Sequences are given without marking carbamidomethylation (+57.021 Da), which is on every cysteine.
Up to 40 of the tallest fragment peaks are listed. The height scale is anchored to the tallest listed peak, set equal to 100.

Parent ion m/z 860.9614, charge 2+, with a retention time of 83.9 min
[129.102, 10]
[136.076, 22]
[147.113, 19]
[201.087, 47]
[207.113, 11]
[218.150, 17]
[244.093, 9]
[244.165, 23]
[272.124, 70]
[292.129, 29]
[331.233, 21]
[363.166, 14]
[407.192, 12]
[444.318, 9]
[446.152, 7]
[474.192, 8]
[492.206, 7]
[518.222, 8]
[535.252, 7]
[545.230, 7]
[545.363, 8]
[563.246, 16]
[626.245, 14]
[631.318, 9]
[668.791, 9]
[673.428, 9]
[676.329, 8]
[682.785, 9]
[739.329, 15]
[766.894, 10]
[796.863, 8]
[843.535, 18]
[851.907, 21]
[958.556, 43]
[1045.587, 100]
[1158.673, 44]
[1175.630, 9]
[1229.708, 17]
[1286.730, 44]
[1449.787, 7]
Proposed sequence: AEAYGALSN[Deamidated]GIQTILAK
Confidence: 99%
Chemical formula: C76H125N19O26; Theoretical neutral mass: 1719.9043 Da; Share of listed intensity explained: 77%; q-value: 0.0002; Measured neutral mass: 1719.908 Da; Stretches of unproven order: A1-E2, G10-I11
Fragment assignments: y_1 = 147.11, y_2 = 218.15, y_3 = 331.23, y_4 = 444.32, y_5 = 545.36, y_6 = 673.43, y_8 = 843.54, y_9 = 958.56, y_10 = 1045.59, y_11 = 1158.67, y_12 = 1229.71, y_13 = 1286.73, y_14 = 1449.79, b_2 = 201.09, b_3 = 272.12, b_5 = 492.21, b_6 = 563.25, b_7 = 676.33, y_1-H2O = 129.10, b_6-H2O = 545.23, a_6 = 535.25, int. AYG = 292.13, int. AYGA = 363.17, imm Y = 136.08

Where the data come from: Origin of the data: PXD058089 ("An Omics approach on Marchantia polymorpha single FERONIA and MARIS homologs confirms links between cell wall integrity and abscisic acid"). Material from Marchantia polymorpha was analysed. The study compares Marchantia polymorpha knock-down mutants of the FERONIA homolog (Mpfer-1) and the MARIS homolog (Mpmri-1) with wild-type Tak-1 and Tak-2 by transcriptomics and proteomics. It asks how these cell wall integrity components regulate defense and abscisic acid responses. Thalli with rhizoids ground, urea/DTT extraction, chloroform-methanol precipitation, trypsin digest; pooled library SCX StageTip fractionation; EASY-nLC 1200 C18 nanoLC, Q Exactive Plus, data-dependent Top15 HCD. Recorded for this sample: run type: fraction series; material: thallus with rhizoids; pooled conditions: Tak-1, Tak-2, Mpfer-1, Mpmri-1; extract: strong cation exchange fractionation; fraction: SCX fraction 5. Digest: trypsin. MS2 spectra: HCD, acquired on Q Exactive Plus.